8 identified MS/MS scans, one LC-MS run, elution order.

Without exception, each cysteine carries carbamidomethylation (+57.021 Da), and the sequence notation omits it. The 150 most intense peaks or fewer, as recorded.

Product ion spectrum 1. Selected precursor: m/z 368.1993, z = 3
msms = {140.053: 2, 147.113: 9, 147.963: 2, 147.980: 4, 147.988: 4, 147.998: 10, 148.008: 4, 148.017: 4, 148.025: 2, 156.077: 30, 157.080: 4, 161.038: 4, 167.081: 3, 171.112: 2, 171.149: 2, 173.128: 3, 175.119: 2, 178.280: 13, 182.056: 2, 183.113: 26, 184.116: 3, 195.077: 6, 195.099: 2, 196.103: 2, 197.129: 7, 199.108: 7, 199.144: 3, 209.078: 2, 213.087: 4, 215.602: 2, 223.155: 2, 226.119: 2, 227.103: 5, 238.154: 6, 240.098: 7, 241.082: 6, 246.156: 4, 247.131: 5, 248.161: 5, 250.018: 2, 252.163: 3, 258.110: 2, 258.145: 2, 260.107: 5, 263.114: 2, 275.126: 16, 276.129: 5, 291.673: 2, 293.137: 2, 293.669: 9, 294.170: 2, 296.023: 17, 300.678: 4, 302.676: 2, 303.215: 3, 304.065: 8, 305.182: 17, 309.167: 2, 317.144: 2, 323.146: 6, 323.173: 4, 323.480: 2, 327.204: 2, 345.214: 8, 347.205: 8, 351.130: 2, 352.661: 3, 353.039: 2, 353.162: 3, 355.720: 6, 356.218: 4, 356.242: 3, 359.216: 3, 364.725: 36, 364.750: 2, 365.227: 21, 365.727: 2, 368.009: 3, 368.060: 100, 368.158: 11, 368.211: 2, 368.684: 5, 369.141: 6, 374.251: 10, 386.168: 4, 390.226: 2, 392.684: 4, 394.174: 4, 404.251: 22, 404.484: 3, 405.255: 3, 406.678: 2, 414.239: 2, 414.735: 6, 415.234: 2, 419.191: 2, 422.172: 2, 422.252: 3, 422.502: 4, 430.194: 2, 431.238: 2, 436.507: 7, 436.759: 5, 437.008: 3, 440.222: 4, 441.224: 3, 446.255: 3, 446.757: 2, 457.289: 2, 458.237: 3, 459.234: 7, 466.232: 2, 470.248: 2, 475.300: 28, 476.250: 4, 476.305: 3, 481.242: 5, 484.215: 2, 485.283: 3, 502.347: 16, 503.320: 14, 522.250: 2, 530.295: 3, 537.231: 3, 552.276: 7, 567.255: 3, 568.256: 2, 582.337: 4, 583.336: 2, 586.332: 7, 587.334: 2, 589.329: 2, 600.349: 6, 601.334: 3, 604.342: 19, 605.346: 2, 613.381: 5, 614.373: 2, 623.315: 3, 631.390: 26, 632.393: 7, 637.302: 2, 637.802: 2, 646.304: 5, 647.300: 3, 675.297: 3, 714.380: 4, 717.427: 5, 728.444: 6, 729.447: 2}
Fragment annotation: 147.113 y1, 238.154 y4²⁺, 240.098 b2-H2O, 241.082 b2-NH3, 258.110 b2, 293.669 y5-H2O²⁺, 294.170 y5-H2O²⁺ iso1, 302.676 y5²⁺, 303.215 y2, 356.242 y3-H2O, 359.216 y6²⁺, 374.251 y3, 386.168 b3, 414.239 y7-H2O²⁺, 414.735 y7-NH3²⁺, 415.234 y7-NH3²⁺ iso1, 457.289 y4-H2O, 458.237 int. ETAR, 475.300 y4, 476.305 y4 iso1, 481.242 b4-H2O, 586.332 y5-H2O, 587.334 y5-H2O iso1, 604.342 y5, 605.346 y5 iso1, 717.427 y6
Best hit: QEQLETARK
ID confidence: firm, 99%
Runners-up: n/a
Bond coverage: 7 of 8

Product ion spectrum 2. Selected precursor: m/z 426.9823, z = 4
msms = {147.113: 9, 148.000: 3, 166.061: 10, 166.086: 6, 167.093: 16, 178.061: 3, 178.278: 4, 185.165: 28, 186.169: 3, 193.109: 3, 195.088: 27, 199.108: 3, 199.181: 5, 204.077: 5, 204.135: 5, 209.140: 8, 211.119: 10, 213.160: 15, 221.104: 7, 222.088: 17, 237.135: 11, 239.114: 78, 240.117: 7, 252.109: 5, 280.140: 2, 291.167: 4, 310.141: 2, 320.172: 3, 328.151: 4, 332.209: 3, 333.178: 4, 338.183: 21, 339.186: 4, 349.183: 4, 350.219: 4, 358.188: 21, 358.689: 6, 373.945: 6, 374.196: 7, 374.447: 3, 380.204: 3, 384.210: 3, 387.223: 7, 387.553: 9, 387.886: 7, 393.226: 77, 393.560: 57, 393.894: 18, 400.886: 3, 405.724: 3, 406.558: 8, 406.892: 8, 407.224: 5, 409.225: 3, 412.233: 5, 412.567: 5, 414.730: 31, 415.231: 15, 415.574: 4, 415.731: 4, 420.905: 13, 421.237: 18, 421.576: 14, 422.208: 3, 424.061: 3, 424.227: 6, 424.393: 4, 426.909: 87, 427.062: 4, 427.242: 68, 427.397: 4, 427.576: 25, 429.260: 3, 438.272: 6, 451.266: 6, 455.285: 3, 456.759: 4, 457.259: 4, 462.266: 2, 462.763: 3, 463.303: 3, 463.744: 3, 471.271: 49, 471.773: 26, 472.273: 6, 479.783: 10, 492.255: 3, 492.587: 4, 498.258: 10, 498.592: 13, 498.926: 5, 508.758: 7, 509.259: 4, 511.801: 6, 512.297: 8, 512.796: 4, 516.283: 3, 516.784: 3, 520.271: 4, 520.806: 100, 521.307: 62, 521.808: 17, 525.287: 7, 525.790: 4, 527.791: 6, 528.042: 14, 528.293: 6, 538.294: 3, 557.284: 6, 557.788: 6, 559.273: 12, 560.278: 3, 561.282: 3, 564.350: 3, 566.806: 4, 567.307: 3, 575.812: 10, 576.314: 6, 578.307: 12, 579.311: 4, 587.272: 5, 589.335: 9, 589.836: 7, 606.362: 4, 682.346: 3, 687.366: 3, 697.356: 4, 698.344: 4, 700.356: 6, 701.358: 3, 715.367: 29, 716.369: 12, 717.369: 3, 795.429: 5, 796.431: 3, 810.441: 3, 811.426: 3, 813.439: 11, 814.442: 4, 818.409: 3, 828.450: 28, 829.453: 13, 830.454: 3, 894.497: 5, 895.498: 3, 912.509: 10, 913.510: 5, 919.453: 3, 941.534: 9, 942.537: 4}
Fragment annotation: 147.113 y1, 167.093 y3²⁺, 185.165 a2, 186.169 a2 iso1, 213.160 b2, 280.140 y5²⁺, 332.209 b3-H2O, 333.178 y3, 350.219 b3, 373.945 y13⁴⁺, 374.196 y13⁴⁺ iso1, 374.447 y13⁴⁺ iso2, 498.258 y13³⁺, 498.592 y13³⁺ iso1, 498.926 y13³⁺ iso2, 508.758 y9²⁺, 509.259 y9²⁺ iso1, 520.271 b14³⁺, 557.284 y10²⁺, 557.788 y10²⁺ iso1, 559.273 y5, 560.278 y5 iso1, 687.366 y6, 818.409 y7, 919.453 y8
Best hit: LVHNKPPTMKPEGEK
ID confidence: good, 90%
Runners-up: n/a
Bond coverage: 10 of 14
Likely also present: THVLLHRMSGK (3+, m/z 426.91): 204.135 y2, 239.114 b2, 291.167 y3, 338.183 b3, 422.208 y4, 451.266 b4, 564.350 b5, 578.307 y5, 715.367 y6, 828.450 y7, 941.534 y8

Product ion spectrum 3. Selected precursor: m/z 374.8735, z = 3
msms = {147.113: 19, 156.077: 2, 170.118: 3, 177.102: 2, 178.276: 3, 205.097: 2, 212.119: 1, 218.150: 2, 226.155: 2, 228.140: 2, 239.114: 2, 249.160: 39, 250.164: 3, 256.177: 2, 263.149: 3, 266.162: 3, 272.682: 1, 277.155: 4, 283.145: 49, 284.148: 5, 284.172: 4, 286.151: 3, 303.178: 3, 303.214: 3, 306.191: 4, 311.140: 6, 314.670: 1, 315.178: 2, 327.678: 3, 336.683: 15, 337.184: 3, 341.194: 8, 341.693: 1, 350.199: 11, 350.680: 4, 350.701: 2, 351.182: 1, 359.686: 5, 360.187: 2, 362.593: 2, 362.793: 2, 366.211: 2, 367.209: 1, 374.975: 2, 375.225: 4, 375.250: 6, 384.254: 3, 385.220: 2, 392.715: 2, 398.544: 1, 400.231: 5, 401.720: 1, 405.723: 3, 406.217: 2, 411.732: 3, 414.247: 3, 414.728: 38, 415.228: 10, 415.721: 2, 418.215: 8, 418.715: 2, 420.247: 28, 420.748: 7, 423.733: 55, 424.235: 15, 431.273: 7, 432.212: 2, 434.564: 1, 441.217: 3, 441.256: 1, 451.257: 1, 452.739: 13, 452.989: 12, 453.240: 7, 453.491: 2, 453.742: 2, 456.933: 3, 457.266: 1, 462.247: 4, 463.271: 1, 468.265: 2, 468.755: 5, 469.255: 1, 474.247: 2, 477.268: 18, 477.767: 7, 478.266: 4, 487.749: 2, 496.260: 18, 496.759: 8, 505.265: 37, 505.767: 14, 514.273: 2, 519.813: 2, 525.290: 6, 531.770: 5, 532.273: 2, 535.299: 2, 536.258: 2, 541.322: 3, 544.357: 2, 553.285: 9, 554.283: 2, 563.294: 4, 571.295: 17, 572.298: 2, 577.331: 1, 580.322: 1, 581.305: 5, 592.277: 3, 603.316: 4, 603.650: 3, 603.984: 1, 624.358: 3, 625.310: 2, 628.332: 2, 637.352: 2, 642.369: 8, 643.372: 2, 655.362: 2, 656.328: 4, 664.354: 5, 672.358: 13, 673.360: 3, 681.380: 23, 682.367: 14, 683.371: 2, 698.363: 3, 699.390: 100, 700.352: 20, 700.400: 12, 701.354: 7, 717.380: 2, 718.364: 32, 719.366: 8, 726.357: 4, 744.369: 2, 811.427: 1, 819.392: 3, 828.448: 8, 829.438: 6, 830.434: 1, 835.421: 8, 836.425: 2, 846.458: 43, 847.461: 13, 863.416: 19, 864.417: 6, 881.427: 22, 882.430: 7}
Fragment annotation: 147.113 y1, 177.102 int. FG-CO, 205.097 int. FG, 239.114 int. TH, 249.160 a2, 250.164 a2 iso1, 266.162 y2-H2O, 277.155 b2, 283.145 int. YF-CO, 284.148 int. YF-CO iso1, 284.172 y2, 311.140 int. YF, 315.178 int. GTR, 341.194 y6-H2O²⁺, 341.693 y6-H2O²⁺ iso1, 350.199 y6²⁺, 350.701 y6²⁺ iso1, 367.209 y3-H2O, 385.220 y3, 406.217 b3-H2O, 414.728 y7-H2O²⁺, 415.228 y7-H2O²⁺ iso1, 423.733 y7²⁺, 424.235 y7²⁺ iso1, 462.247 int. FGTR, 496.260 y8-H2O²⁺, 496.759 y8-H2O²⁺ iso1, 505.265 y8²⁺, 505.767 y8²⁺ iso1, 541.322 y4, 624.358 y5-H2O, 642.369 y5, 643.372 y5 iso1, 681.380 y6-H2O, 682.367 y6-NH3, 683.371 y6-NH3 iso1, 699.390 y6, 700.400 y6 iso1, 828.448 y7-H2O, 829.438 y7-NH3, 830.434 y7-NH3 iso1, 846.458 y7, 847.461 y7 iso1
Best hit: IYFGTRTHK
ID confidence: firm, 99%
Runners-up: n/a
Bond coverage: 8 of 8

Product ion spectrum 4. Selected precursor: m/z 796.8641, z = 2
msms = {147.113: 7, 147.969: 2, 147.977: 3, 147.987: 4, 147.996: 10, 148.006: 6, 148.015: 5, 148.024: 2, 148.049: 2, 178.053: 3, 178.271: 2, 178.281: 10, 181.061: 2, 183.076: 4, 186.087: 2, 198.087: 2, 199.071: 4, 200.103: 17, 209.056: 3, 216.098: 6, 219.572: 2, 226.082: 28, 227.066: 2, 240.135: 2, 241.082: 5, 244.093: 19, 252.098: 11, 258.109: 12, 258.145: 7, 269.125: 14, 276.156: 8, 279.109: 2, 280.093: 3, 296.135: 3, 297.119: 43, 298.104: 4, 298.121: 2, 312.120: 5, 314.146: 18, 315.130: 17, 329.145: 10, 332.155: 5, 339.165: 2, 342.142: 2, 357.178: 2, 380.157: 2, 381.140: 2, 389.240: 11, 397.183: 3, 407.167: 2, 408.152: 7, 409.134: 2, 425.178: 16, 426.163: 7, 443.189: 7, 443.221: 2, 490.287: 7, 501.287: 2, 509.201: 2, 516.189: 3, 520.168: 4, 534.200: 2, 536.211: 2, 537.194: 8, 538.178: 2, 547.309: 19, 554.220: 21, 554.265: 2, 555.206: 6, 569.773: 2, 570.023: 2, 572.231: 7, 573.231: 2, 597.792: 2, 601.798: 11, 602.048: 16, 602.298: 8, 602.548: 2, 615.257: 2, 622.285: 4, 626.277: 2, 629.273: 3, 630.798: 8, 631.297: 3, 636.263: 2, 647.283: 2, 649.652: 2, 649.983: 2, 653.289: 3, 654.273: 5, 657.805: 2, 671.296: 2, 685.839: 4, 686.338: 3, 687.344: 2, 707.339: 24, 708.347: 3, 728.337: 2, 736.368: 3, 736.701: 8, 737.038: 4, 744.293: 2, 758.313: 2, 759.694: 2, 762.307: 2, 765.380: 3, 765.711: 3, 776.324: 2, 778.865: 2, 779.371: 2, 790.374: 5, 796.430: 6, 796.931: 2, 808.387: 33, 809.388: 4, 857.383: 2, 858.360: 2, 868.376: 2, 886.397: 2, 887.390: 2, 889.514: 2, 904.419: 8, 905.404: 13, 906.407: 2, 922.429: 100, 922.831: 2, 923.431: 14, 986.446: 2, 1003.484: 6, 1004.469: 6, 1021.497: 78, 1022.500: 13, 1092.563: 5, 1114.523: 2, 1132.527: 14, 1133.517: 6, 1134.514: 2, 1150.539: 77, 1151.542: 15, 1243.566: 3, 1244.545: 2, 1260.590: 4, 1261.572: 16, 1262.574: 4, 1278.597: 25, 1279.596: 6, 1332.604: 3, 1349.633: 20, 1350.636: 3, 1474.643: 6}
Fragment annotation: 147.113 y1, 186.087 int. NA, 200.103 int. AQ, 216.098 a2, 226.082 b2-H2O, 227.066 b2-NH3, 244.093 b2, 258.109 int. QE, 258.145 y2-H2O, 276.156 y2, 297.119 b3-H2O, 298.104 b3-NH3, 298.121 b3-H2O iso1, 314.146 int. NAQ, 315.130 b3, 329.145 int. AQE, 339.165 int. QEV-H2O, 357.178 int. QEV, 389.240 y3, 425.178 b4-H2O, 426.163 b4-NH3, 443.189 b4, 490.287 y4, 547.309 y5, 554.220 b5-H2O, 555.206 b5-NH3, 572.231 b5, 573.231 b5 iso1, 630.798 y11-H2O²⁺, 631.297 y11-H2O²⁺ iso1, 653.289 b6-H2O, 654.273 b6-NH3, 671.296 b6, 707.339 y6, 708.347 y6 iso1, 790.374 y7-H2O, 808.387 y7, 809.388 y7 iso1, 868.376 b8-H2O, 886.397 b8, 904.419 y8-H2O, 905.404 y8-NH3, 906.407 y8-NH3 iso1, 922.429 y8, 923.431 y8 iso1, 1003.484 y9-H2O, 1004.469 y9-NH3, 1021.497 y9, 1022.500 y9 iso1, 1132.527 y10-H2O, 1150.539 y10, 1151.542 y10 iso1, 1260.590 y11-H2O, 1261.572 y11-NH3, 1262.574 y11-NH3 iso1, 1278.597 y11, 1279.596 y11 iso1, 1332.604 y12-NH3, 1349.633 y12, 1350.636 y12 iso1
Best hit: ENAQEVNTCGTLEK
ID confidence: firm, 99%
Runners-up: n/a
Bond coverage: 12 of 13

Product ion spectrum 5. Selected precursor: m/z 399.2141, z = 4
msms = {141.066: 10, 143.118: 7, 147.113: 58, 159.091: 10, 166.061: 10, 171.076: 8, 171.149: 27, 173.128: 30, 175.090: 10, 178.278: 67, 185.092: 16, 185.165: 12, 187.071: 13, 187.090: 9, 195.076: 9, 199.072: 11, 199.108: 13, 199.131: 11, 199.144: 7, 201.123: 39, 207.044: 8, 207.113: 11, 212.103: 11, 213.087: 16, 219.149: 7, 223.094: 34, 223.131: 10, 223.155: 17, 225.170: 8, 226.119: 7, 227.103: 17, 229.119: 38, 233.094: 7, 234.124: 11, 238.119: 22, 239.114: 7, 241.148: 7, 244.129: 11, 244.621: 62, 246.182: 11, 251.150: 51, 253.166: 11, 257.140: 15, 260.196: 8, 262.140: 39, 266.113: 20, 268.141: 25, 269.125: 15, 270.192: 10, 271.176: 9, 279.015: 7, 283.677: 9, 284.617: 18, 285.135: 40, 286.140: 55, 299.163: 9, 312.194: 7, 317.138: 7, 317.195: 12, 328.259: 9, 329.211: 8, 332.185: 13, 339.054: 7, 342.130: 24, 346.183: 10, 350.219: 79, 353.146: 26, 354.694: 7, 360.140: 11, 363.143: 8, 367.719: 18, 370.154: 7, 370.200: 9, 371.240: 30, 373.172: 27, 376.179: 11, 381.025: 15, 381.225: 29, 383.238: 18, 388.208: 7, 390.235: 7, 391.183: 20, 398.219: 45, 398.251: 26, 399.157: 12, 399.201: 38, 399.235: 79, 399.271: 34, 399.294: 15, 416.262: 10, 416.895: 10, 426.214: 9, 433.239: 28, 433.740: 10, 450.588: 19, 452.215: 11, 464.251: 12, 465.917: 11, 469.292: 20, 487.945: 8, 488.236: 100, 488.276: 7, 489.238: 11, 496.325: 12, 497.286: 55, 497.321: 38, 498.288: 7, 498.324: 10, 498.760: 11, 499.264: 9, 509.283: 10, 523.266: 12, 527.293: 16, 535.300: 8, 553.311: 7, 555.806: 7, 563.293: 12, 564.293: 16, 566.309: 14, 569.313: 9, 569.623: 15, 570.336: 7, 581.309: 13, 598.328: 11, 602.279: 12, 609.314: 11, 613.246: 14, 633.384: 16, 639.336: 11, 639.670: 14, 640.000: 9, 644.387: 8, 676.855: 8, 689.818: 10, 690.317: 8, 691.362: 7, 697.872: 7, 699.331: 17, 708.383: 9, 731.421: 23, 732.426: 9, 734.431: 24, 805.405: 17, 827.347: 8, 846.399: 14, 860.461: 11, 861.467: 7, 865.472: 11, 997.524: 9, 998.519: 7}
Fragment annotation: 147.113 y1, 246.182 y2, 268.141 b2-H2O, 269.125 b2-NH3, 317.195 y5²⁺, 367.719 y6²⁺, 371.240 a3, 381.225 b3-H2O, 383.238 y3, 433.239 y7²⁺, 433.740 y7²⁺ iso1, 496.325 y4, 498.760 y8²⁺, 499.264 y8²⁺ iso1, 509.283 b4-H2O, 527.293 b4, 570.336 a5, 581.309 b5-NH3, 598.328 b5, 633.384 y5, 734.431 y6, 865.472 y7
Best hit: ERLQAMMTHLHVK
ID confidence: firm, 99%
Runners-up: n/a
Bond coverage: 9 of 12

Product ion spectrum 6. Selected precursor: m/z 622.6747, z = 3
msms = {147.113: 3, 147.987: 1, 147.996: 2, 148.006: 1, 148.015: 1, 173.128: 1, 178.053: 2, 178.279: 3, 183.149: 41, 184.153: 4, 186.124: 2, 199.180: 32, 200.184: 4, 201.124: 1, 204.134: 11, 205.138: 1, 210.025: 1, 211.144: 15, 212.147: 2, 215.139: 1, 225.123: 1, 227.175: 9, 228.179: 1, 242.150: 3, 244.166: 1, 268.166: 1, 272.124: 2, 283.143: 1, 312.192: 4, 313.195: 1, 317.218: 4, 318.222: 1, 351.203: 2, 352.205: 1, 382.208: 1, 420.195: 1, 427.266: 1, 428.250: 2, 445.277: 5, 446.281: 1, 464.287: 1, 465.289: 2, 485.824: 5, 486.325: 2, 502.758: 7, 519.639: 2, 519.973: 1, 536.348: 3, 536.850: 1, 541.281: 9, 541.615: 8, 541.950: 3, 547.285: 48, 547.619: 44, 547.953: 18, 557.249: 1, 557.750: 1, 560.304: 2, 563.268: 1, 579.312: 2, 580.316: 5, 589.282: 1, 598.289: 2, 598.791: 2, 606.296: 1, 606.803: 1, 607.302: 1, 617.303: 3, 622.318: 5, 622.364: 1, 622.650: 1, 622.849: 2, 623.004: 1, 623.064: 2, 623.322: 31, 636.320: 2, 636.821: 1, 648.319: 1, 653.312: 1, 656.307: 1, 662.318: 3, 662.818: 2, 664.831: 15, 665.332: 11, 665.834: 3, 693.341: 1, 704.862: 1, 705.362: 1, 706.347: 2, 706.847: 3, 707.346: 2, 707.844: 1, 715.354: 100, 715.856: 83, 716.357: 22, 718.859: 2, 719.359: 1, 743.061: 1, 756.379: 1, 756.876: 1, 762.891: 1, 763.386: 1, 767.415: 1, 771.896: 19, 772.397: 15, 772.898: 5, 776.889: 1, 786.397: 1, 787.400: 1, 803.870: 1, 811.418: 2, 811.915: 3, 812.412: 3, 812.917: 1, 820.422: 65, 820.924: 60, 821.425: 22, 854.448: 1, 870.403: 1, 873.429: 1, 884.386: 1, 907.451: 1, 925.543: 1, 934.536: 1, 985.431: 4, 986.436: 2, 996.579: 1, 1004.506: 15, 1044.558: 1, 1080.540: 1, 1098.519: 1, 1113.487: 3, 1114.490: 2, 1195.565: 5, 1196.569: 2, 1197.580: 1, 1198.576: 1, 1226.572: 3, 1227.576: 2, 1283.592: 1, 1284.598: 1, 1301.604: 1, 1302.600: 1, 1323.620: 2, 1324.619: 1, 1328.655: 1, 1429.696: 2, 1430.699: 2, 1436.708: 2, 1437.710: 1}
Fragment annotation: 147.113 y1, 183.149 int. IP-CO, 184.153 int. IP-CO iso1, 186.124 y2-H2O, 199.180 a2, 200.184 a2 iso1, 204.134 y2, 205.138 y2 iso1, 211.144 int. IP, 212.147 int. IP iso1, 215.139 int. IT, 227.175 b2, 228.179 b2 iso1, 242.150 int. QL, 312.192 int. PIT, 313.195 int. PIT iso1, 317.218 y3, 318.222 y3 iso1, 427.266 y4-H2O, 428.250 y4-NH3, 445.277 y4, 446.281 y4 iso1, 547.285 y16³⁺, 547.619 y16³⁺ iso1, 547.953 y16³⁺ iso2, 560.304 y5, 636.320 y12²⁺, 636.821 y12²⁺ iso1, 664.831 y13²⁺, 665.332 y13²⁺ iso1, 665.834 y13²⁺ iso2, 706.347 y14-H2O²⁺, 706.847 y14-NH3²⁺, 707.346 y14-NH3²⁺ iso1, 707.844 y14-NH3²⁺ iso2, 715.354 y14²⁺, 715.856 y14²⁺ iso1, 716.357 y14²⁺ iso2, 762.891 y15-H2O²⁺, 763.386 y15-H2O²⁺ iso1, 771.896 y15²⁺, 772.397 y15²⁺ iso1, 772.898 y15²⁺ iso2, 786.397 y7, 787.400 y7 iso1, 811.418 y16-H2O²⁺, 811.915 y16-NH3²⁺, 812.412 y16-NH3²⁺ iso1, 812.917 y16-NH3²⁺ iso2, 820.422 y16²⁺, 820.924 y16²⁺ iso1, 821.425 y16²⁺ iso2, 873.429 y8, 1328.655 y13, 1429.696 y14, 1430.699 y14 iso1
Best hit: LIPITGGNARSPEDQLGK
ID confidence: firm, 99%
Runners-up: n/a
Bond coverage: 12 of 17

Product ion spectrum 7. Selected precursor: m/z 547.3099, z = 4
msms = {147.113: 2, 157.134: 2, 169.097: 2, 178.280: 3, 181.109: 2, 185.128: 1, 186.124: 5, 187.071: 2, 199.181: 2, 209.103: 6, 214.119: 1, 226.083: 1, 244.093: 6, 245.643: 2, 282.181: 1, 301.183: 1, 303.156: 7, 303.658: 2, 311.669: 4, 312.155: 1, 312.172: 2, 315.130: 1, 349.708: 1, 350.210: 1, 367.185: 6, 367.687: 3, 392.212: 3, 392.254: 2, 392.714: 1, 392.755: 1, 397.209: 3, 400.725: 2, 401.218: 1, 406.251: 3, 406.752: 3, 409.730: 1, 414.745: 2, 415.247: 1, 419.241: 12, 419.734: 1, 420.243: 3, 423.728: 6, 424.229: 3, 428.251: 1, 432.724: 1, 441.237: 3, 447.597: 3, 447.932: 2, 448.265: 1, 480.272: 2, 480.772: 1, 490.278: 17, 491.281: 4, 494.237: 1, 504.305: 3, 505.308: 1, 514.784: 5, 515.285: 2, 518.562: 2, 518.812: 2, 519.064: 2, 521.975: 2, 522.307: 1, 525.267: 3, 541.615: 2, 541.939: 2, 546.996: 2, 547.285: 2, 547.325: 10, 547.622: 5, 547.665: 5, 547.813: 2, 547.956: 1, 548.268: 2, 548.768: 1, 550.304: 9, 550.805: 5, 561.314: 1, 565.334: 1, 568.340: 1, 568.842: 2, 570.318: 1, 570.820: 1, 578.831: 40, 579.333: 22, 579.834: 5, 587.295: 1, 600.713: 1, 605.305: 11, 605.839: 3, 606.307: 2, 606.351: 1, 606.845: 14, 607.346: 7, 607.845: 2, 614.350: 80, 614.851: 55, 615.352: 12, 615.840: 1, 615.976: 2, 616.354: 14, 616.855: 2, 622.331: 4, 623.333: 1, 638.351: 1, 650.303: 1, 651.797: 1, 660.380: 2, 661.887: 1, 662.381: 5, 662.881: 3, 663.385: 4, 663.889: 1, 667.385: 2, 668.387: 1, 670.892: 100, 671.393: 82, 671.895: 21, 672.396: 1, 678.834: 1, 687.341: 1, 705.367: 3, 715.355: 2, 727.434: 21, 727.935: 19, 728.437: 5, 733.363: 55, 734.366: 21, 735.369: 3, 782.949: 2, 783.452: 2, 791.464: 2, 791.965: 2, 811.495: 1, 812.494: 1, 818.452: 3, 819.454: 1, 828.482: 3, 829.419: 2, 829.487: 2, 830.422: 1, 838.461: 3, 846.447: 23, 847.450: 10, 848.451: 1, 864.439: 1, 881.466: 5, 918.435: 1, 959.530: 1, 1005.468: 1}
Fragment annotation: 147.113 y1, 157.134 int. LA-CO, 169.097 int. AP, 181.109 a2, 185.128 int. LA, 187.071 int. AD, 209.103 b2, 244.093 int. DQ, 245.643 b5²⁺, 282.181 int. APL, 303.156 b6²⁺, 303.658 b6²⁺ iso1, 315.130 int. ADQ, 367.185 b7²⁺, 367.687 b7²⁺ iso1, 397.209 int. PLAD, 419.241 b4, 420.243 b4 iso1, 423.728 b8²⁺, 424.229 b8²⁺ iso1, 447.597 y13³⁺, 447.932 y13³⁺ iso1, 448.265 y13³⁺ iso2, 480.272 b9²⁺, 480.772 b9²⁺ iso1, 490.278 b5, 491.281 b5 iso1, 525.267 int. PLADQ, 570.318 y11-NH3²⁺, 570.820 y11-NH3²⁺ iso1, 578.831 y11²⁺, 579.333 y11²⁺ iso1, 579.834 y11²⁺ iso2, 587.295 b6-H2O, 605.305 b6, 605.839 y12-NH3²⁺, 606.307 b6 iso1, 614.350 y12²⁺, 614.851 y12²⁺ iso1, 615.352 y12²⁺ iso2, 638.351 int. PLADQI, 661.887 y13-H2O²⁺, 662.381 y13-NH3²⁺, 662.881 y13-NH3²⁺ iso1, 663.385 y13-NH3²⁺ iso2, 663.889 y13-NH3²⁺ iso3, 670.892 y13²⁺, 671.393 y13²⁺ iso1, 671.895 y13²⁺ iso2, 672.396 y13²⁺ iso3, 705.367 a7, 715.355 b7-H2O, 727.434 y14²⁺, 727.935 y14²⁺ iso1, 728.437 y14²⁺ iso2, 733.363 b7, 734.366 b7 iso1, 735.369 b7 iso2, 782.949 y15-NH3²⁺, 783.452 y15-NH3²⁺ iso1, 791.464 y15²⁺, 791.965 y15²⁺ iso1, 818.452 a8, 819.454 a8 iso1, 829.419 b8-NH3, 830.422 b8-NH3 iso1, 846.447 b8, 847.450 b8 iso1, 848.451 b8 iso2, 959.530 b9
Best hit: HAPLADQILAGNAVRAGVREK
ID confidence: good, 90%
Runners-up: n/a
Bond coverage: 9 of 20

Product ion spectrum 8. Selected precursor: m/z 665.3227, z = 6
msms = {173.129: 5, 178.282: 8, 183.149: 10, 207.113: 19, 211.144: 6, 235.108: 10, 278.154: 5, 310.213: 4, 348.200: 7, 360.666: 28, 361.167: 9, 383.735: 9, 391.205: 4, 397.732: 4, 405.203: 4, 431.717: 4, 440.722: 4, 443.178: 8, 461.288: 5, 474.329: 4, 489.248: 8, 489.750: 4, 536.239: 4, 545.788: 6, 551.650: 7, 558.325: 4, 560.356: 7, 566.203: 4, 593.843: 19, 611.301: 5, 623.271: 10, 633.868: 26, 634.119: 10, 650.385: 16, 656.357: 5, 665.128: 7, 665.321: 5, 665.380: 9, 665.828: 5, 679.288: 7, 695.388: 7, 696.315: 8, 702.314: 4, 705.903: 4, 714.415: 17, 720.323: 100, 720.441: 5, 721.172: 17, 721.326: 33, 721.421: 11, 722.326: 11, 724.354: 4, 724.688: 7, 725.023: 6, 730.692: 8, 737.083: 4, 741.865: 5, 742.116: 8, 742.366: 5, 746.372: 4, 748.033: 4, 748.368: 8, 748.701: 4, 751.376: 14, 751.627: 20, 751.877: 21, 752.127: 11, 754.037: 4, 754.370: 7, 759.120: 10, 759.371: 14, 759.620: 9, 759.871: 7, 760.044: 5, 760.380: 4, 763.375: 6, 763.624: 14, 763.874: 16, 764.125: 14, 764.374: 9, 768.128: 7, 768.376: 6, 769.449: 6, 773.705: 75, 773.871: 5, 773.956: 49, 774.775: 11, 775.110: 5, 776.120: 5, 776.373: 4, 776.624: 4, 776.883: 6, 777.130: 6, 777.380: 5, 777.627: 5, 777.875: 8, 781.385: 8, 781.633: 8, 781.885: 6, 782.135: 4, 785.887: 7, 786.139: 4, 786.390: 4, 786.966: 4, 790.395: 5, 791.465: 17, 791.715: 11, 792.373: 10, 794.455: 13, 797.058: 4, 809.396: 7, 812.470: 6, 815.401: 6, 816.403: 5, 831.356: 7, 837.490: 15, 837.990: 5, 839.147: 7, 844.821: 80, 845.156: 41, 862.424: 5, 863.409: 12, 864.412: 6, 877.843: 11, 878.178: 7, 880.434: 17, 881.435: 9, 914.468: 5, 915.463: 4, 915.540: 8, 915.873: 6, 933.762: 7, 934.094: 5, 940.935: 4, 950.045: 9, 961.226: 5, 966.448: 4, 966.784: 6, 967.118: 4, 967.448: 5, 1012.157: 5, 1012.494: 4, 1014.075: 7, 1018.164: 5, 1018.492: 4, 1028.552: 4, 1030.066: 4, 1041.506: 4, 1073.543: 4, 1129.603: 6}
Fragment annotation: 278.154 y2, 310.213 int. PIV, 360.666 y6²⁺, 361.167 y6²⁺ iso1, 405.203 b7²⁺, 431.717 b8-H2O²⁺, 440.722 b8²⁺, 443.178 int. PSEE, 489.248 b9²⁺, 489.750 b9²⁺ iso1, 536.239 y4, 545.788 b10²⁺, 566.203 b5-NH3, 623.271 y5, 665.321 precursor⁶⁺, 679.288 b6-NH3, 696.315 b6, 702.314 y6-H2O, 720.323 y6, 721.326 y6 iso1, 722.326 y6 iso2, 792.373 b7-NH3, 809.396 b7, 815.401 b21³⁺, 831.356 y7-NH3, 862.424 b8-H2O, 863.409 b8-NH3, 864.412 b8-NH3 iso1, 880.434 b8, 881.435 b8 iso1, 914.468 b16-H2O²⁺, 966.448 y25³⁺, 966.784 y25³⁺ iso1, 967.118 y25³⁺ iso2, 967.448 y25³⁺ iso3, 1073.543 b10-NH3
Best hit: QGMHELLAPIVFVLHCDHQAFLHASESAQPSEEMK
ID confidence: good, 90%
Runners-up: n/a
Bond coverage: 10 of 34

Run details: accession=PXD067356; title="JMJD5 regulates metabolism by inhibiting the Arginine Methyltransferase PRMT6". Species in the dataset: Homo sapiens and Mus musculus. Sample conditions: genotype: JMJD5 catalytically dead mutant. The peptides result from digestion with trypsin. MS instrument: Orbitrap Fusion Lumos | fragmentation: HCD.